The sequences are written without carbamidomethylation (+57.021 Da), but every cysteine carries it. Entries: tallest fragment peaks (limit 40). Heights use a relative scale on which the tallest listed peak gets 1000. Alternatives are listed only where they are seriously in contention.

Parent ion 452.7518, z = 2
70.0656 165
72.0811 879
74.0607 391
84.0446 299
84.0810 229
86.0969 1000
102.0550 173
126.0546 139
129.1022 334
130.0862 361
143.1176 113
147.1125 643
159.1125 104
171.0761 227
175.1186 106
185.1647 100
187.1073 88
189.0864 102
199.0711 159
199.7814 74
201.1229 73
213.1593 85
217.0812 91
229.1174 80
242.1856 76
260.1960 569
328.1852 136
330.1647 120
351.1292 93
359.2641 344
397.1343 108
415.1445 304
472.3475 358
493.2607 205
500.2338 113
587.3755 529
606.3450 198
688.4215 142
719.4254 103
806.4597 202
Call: ESTDIVLK, 99%
Formula: C39H69N9O15
Monoisotopic mass: 903.4913 Da
Explained intensity: 79%
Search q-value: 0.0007
Protein: Succinate--CoA ligase [ADP-forming] subunit beta, mitochondrial (A0A3Q0KS94)
Observed mass: 903.489 Da
Order taken from the database: E1-S2
Marked peaks: y(1) at 147.1125 | y(2) at 260.1960 | y(3) at 359.2641 | y(4) at 472.3475 | y(5) at 587.3755 | y(6) at 688.4215 | b(2) at 217.0812 | y(1)-H2O at 129.1022 | y(1)-NH3 at 130.0862 | y(2)-H2O at 242.1856 | b(2)-H2O at 199.0711 | b(4)-H2O at 415.1445 | a(1) at 102.0550 | a(2) at 189.0864 | internal-IV-CO at 185.1647 | internal-DI-CO at 201.1229 | internal-IV at 213.1593 | internal-DI at 229.1174 | internal-DIV at 328.1852 | internal-TDI at 330.1647 | imm. V at 72.0811 | imm. T at 74.0607 | imm. E-H2O at 84.0446 | imm. K-NH3 at 84.0810 | imm. L/I at 86.0969
Probable co-eluting peptide: VSLLTGSTK [z=2] - b(2) at 187.1073 | y(5) at 493.2607 | y(6) at 606.3450 | y(7) at 719.4254 | y(8) at 806.4597

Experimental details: Sample species: Schistosoma mansoni. Sample details: material: esophageal fragment of adult worm; time: adult, 45 days after mouse infection. The peptides result from digestion with trypsin. Source instrument: Q Exactive HF.